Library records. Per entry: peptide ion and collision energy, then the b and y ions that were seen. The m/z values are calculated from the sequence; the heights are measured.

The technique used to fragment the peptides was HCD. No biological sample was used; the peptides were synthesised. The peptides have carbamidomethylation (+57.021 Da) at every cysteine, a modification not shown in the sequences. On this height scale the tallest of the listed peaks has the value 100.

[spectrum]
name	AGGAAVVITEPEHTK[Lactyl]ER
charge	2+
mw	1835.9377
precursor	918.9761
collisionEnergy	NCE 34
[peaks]
968.4796 [100] "y7+"
1311.6539 [96] "y10+"
1198.5698 [87] "y9+"
1410.7223 [76] "y11+"
328.1616 [59] "b5+"
427.2299 [59] "b6+"
257.1244 [28] "b4+"
1097.5222 [26] "y8+"
526.2984 [21] "b7+"
175.1190 [19] "y1+"
1509.7908 [19] "y12+"
742.3842 [14] "y5+"
186.0873 [9] "b3+"
656.3306 [7] "y10++"
705.8648 [6] "y11++"
504.2776 [6] "y3+"
639.3824 [5] "b8+"
605.3253 [5] "y4+"
1580.8279 [4] "y13+"
755.3990 [3] "y12++"
599.7886 [3] "y9++"
129.0659 [2] "b2+"

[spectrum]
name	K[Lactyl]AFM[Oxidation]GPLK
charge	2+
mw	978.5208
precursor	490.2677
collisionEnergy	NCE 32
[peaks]
708.3749 [100] "y6+"
779.4120 [78] "y7+"
147.1128 [74] "y1+"
272.1605 [53] "b2+"
414.2711 [42] "y4+"
419.2289 [28] "b3+"
561.3065 [19] "y5+"
357.2496 [14] "y3+"
260.1969 [14] "y2+"
623.2858 [9] "b5+"
566.2643 [8] "b4+"
833.4226 [6] "b7+"
283.6358 [4] "b4++"
390.2097 [2] "y7++"
720.3385 [1] "b6+"
354.6911 [1] "y6++"
312.1465 [1] "b5++"

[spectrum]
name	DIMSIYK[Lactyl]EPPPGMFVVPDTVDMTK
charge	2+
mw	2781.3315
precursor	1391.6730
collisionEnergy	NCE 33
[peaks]
906.4237 [100] "y8+"
1730.8492 [53] "y16+"
229.1183 [39] "b2+"
1005.4921 [25] "y9+"
694.3440 [22] "y6+"
817.4019 [20] "y15++"
147.1128 [16] "y1+"
1536.7437 [16] "y14+"
1251.6289 [16] "y11+"
447.1908 [16] "b4+"
865.9282 [12] "y16++"
494.2279 [11] "y4+"
379.2010 [11] "y3+"
360.1588 [10] "b3+"
248.1605 [9] "y2+"

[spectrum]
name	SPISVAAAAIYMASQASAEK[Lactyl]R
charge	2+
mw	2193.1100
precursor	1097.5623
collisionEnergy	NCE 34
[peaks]
1313.6155 [100] "y11+"
175.1190 [92] "y1+"
298.1761 [75] "b3+"
1150.5521 [53] "y10+"
948.4745 [46] "y8+"
1497.7366 [45] "y13+"
375.2350 [44] "y2+"
733.3839 [37] "y6+"
1019.5116 [35] "y9+"
385.2082 [31] "b4+"
185.0921 [29] "b2+"
484.2766 [27] "b5+"
1426.6995 [26] "y12+"
1568.7737 [25] "y14+"
555.3137 [24] "b6+"

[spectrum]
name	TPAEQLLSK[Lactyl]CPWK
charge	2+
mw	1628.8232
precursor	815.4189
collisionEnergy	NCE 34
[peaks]
430.2449 [100] "y3+"
270.1448 [58] "b3+"
199.1077 [44] "b2+"
147.1128 [38] "y1+"
399.1874 [30] "b4+"
527.2460 [28] "b5+"
333.1921 [18] "y2+"
640.3301 [17] "b6+"
753.4141 [7] "b7+"

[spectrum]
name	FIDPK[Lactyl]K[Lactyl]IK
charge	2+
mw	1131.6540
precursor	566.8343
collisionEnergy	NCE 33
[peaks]
757.4818 [100] "y5+"
872.5088 [62] "y6+"
379.2445 [27] "y5++"
460.3130 [18] "y3+"
261.1598 [18] "b2+"
376.1867 [13] "b3+"
147.1128 [12] "y1+"
660.4291 [10] "y4+"
985.5928 [4] "y7+"
436.7580 [4] "y6++"
260.1969 [4] "y2+"

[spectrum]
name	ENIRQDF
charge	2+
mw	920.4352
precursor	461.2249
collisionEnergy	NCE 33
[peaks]
166.0863 [100] "y1+"
565.2729 [97] "y4+"
678.3569 [66] "y5+"
244.0928 [42] "b2+"
513.2780 [35] "b4+"
756.3635 [29] "b6+"
792.3999 [27] "y6+"
281.1132 [17] "y2+"
641.3365 [6] "b5+"
409.1718 [4] "y3+"
357.1768 [1] "b3+"
257.1426 [1] "b4++"

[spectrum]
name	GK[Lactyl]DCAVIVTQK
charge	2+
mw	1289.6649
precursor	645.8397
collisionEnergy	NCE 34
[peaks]
258.1448 [100] "b2+"
376.2191 [90] "y3+"
475.2875 [66] "y4+"
588.3715 [56] "y5+"
816.3920 [46] "b7+"
373.1718 [42] "b3+"
687.4399 [34] "y6+"
147.1128 [34] "y1+"
758.4771 [32] "y7+"
275.1714 [30] "y2+"
1016.5081 [6] "b9+"
604.2396 [3] "b5+"
533.2025 [3] "b4+"
617.3290 [2] "y10++"
408.6996 [1] "b7++"